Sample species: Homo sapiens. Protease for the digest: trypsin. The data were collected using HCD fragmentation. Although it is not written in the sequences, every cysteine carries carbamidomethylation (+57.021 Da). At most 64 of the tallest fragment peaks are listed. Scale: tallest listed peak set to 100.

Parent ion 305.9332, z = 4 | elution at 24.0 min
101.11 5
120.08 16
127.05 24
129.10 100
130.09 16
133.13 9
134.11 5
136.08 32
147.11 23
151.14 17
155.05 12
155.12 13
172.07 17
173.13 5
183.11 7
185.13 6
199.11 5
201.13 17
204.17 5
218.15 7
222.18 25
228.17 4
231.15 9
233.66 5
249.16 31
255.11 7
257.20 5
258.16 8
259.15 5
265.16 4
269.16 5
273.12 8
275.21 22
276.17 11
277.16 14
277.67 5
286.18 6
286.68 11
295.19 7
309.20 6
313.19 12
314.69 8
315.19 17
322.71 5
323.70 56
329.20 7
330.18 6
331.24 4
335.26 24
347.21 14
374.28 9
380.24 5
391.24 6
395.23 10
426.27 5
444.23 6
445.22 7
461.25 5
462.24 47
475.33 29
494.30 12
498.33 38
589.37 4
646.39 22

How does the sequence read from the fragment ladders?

The 4+ precursor at m/z 305.9332 corresponds to a neutral mass of 1219.704 Da.

The y-ion series, read from the C-terminus, with a start of 19.018 (water plus a proton):
y1 147.11: +128.09 = K
y2 275.21: +128.10 = K
y3 374.28: +99.07 = V
y4 475.33: +101.05 = T
y5 589.37: +114.04 = N
y6 646.39: +57.02 = G
Difference between MH+ and the last y ion: 574.32 = an unassigned stretch

Take a proton (1.007) as the start and read the b series from the N-terminus:
b2 276.17: +275.16 = a gap consistent with F + K
b3 347.21: +71.04 = A
b4 462.24: +115.03 = D

From b 462.24, y 646.39 and the neutral mass: 113.09 = L/I

Reading, N- to C-terminus: [275.16]ADLGNTVKK (unresolved stretches are given as masses). Read L as L or I.

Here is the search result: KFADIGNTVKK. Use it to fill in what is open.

275.16: KF, 275.163 by calculation
The whole peptide comes to 1219.692 Da, against 1219.704 measured.

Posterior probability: 99%
Fragment matches:
* 101.11 = a1
* 120.08 = Imm-F
* 129.10 = y1-H2O
* 130.09 = y1-NH3
* 147.11 = y1
* 172.07 = internal-GN
* 173.13 = internal-TV-CO
* 183.11 = internal-TV-H2O
* 201.13 = internal-TV
* 228.17 = internal-VK
* 255.11 = internal-GNT-H2O
* 257.20 = y2-H2O
* 258.16 = b2-H2O
* 259.15 = b2-NH3
* 273.12 = internal-GNT
* 275.21 = y2
* 276.17 = b2
* 286.18 = y5-H2O 2+
* 286.68 = y5-NH3 2+
* 295.19 = y5 2+
* 314.69 = y6-H2O 2+
* 315.19 = y6-NH3 2+
* 323.70 = y6 2+
* 329.20 = b3-H2O
* 330.18 = b3-NH3
* 347.21 = b3
* 374.28 = y3
* 380.24 = y7 2+
* 444.23 = b4-H2O
* 445.22 = b4-NH3
* 462.24 = b4
* 475.33 = y4
* 589.37 = y5
* 646.39 = y6